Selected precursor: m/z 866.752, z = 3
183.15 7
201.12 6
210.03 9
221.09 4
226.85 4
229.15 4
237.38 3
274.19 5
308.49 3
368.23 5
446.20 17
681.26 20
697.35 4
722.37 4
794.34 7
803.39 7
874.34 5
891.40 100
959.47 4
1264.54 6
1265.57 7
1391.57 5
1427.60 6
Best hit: VEKWGPFDLVYGSTQPLGSSC(cam)DR, 0.90
Chemical formula: C115H172N30O37S
Monoisotopic mass: 2597.2220 Da
Explained intensity: 70%
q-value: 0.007
Protein match: DNA (cytosine-5)-methyltransferase 3-like (Dnmt3l, Q9CWR8)
Residues the ladder does not order: V1-D8, L9-V10, G12-Q15, G18-R23
Interpreted peaks:
183.15 7 none
201.12 6 a2
210.03 9 none
221.09 4 int(YG)
226.85 4 none
229.15 4 none
237.38 3 none
274.19 5 none
308.49 3 none
368.23 5 none
446.20 17 y8++
681.26 20 y6
697.35 4 none
722.37 4 none
794.34 7 y7
803.39 7 none
874.34 5 none
891.40 100 y8
959.47 4 b8
1264.54 6 y12
1265.57 7 none
1391.57 5 none
1427.60 6 y13

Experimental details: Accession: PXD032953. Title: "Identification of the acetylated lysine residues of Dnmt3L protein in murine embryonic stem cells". Organism: Mus musculus. The sample: strain: embryonic stem cells; material: FLAG immunoprecipitate, gel band near 50 kDa; extract: anti-FLAG immunoprecipitation, in-gel trypsin/LysC digest. Protease for the digest: trypsin. Acquired on Q Exactive.